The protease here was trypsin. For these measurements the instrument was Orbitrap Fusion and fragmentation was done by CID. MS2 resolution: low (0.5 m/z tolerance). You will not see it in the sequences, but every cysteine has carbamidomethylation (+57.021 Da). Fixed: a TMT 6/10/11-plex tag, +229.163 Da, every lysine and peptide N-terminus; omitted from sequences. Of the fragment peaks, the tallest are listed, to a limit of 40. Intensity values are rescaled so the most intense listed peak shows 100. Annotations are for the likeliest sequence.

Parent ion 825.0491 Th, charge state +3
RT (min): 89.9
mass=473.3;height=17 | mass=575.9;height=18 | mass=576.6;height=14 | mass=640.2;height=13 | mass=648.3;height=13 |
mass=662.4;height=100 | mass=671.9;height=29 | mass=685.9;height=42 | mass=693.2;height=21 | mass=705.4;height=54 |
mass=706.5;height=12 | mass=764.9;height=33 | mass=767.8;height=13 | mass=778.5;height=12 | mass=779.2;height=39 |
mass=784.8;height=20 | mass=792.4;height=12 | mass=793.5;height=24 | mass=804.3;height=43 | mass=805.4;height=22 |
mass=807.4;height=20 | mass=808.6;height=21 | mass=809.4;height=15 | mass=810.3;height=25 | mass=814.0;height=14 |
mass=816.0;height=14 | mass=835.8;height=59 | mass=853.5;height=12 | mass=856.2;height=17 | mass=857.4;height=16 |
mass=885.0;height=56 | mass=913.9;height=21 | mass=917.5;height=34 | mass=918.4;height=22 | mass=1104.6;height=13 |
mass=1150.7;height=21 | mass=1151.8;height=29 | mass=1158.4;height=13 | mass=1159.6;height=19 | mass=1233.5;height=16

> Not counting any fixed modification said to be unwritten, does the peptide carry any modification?
No.

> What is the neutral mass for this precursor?
The m/z less the proton mass (1.00728), all multiplied by 3, is 2472.125 Da.

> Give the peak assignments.
ion	m/z
y4	648.3
b9²⁺	685.9
y5	705.4
y5 13C	706.5
b10²⁺	779.2
y6	804.3
y6 13C	805.4
b11²⁺	835.8
b5	856.2
b12²⁺	885.0
b13²⁺	913.9
y7	917.5
y7 13C	918.4
b8	1233.5

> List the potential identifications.
GYMCDGCCHWLVGSNAK, confident

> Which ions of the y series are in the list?
y4, y5, y6 and y7.